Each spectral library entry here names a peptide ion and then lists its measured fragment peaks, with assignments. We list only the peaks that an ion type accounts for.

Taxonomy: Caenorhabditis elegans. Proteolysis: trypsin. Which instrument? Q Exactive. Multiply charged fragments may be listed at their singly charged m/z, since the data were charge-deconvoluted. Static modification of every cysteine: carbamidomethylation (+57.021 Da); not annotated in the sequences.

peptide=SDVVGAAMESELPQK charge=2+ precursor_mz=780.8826
147.113 12 y1
175.070 7 a2
203.066 8 b2
302.134 94 b3
355.196 9 y3-NH3
372.223 100 y3
485.309 9 y4
701.371 14 y6
830.424 15 y7
961.451 10 y8
1032.513 20 y9
1103.546 19 y10
1160.560 91 y11
P(correct): 99%

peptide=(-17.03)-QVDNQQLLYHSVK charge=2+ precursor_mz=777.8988
147.112 78 y1
326.133 15 b3
333.214 49 y3
440.181 15 b4
470.270 17 y4
568.236 37 b5
633.341 99 y5
678.283 20 b6-H2O
679.270 31 b6-NH3
696.296 24 b6
746.416 100 y6
809.373 19 b7
859.500 30 y7
987.560 23 y8
P(correct): 99%

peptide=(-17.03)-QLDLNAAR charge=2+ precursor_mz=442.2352
175.119 26 y1
197.128 55 a2
201.123 15 int. LD-CO
225.124 28 b2
229.117 6 int. LD
246.156 10 y2
317.193 38 y3
340.151 12 b3
431.237 100 y4
544.320 7 y5
659.343 14 y6
P(correct): 99%